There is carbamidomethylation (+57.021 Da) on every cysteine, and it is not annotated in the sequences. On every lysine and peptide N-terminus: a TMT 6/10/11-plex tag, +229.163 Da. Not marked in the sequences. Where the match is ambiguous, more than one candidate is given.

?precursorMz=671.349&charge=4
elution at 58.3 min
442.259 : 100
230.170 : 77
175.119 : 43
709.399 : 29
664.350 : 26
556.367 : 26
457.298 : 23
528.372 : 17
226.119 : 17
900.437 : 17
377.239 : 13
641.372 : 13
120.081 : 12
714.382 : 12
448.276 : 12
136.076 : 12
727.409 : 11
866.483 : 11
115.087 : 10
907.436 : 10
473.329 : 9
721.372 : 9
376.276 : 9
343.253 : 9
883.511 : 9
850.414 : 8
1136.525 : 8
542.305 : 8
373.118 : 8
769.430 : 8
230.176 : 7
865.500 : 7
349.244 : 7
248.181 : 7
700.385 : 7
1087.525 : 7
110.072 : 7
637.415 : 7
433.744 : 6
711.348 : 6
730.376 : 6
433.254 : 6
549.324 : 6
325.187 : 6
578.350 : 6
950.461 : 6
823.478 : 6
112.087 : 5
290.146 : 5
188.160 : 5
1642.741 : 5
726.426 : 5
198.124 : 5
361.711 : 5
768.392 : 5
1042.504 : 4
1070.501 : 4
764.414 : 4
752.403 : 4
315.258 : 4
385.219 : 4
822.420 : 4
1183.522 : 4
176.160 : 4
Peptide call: FATDGEGYKPCDPQVIRDR
Confidence: 99%
Also possible: -
PTMs: only the fixed ones
Elemental formula: C111[13C]8H186N30[15N]2O36S
Share of listed intensity explained: 70%
Bonds covered: 12 of 18
Neutral mass: 2681.367 Da
Order taken from the database: P10-D12, P13-R17
Matched peaks:
m/z 442.26: y7 2+
m/z 230.17: cleaved tag
m/z 175.12: y1
m/z 709.40: internal PQVIRD
m/z 664.35: b4
m/z 226.12: internal PQ
m/z 900.44: b12 2+
m/z 377.24: b1
m/z 641.37: y5-NH3
m/z 120.08: imm F
m/z 714.38: b9 2+
m/z 448.28: b2
m/z 136.08: imm Y
m/z 866.48: y7-NH3
m/z 907.44: b7
m/z 721.37: b5
m/z 883.51: y7
m/z 850.41: b6
m/z 542.31: y4-NH3
m/z 373.12: internal PCD
m/z 769.43: y6-NH3
m/z 865.50: y7-H2O
m/z 349.24: a1
m/z 433.74: y7-NH3 2+
m/z 730.38: internal KPCD
m/z 433.25: y7-H2O 2+
m/z 549.32: b3
m/z 325.19: internal PQV
m/z 578.35: internal GYK
m/z 112.09: imm R-NH3
m/z 290.15: y2
m/z 198.12: internal PQ-CO
m/z 1042.50: a8
m/z 1070.50: b8
m/z 385.22: y6-NH3 2+
m/z 822.42: a6

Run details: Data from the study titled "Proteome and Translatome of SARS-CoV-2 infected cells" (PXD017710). Sample source (organism): Homo sapiens. Sample details: run type: fraction series; material: cells; fraction: 4. Cleavage enzyme: trypsin. The instrument in this experiment was Q Exactive HF; ions were fragmented by HCD.